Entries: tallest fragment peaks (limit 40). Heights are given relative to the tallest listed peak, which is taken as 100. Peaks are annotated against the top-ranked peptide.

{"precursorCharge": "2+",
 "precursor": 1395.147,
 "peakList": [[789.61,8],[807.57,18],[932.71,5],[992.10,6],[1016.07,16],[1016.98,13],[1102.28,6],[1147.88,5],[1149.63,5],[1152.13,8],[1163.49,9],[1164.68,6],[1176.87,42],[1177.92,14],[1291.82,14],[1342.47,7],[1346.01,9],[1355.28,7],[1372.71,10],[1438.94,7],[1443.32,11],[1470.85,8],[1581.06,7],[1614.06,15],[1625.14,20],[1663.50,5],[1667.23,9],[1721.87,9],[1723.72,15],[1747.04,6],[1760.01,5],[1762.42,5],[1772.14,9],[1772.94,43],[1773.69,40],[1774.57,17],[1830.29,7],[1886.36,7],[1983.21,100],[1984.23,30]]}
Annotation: 932.71 (y9) | 1176.87 (y11) | 1291.82 (y12) | 1438.94 (y13) | 1625.14 (y14) | 1772.14 (y15) | 1983.21 (y18) | 992.10 (y18²⁺) | 1102.28 (y20²⁺) | 807.57 (b8) | 1614.06 (b15) | 789.61 (b8-H2O) | 1147.88 (b12-H2O) | 1177.92 (y11 iso1) | 1984.23 (y18 iso1)
Likeliest peptide: LTGTDVGYPGGFWFDPFGWGTASPEK (90%)
Modified residues: none
Monoisotopic mass: 2788.2809 Da
Share of listed intensity explained: 51%
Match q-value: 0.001
Neutral mass: 2788.279 Da
Order not fixed by the main ion series: L1-V6, G7-Y8, P9-G11, P16-F17, G18-K26

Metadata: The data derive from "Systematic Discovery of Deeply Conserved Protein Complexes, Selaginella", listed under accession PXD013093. Species: Selaginella moellendorffii. Sample details: run type: fraction series; material: green tissue; extract: native protein extract, size exclusion chromatography; fraction: SEC fraction 12. Protein cleavage by trypsin. Analysis was carried out on Orbitrap Fusion Lumos. Low-resolution MS/MS; allow 0.5 m/z on fragment masses.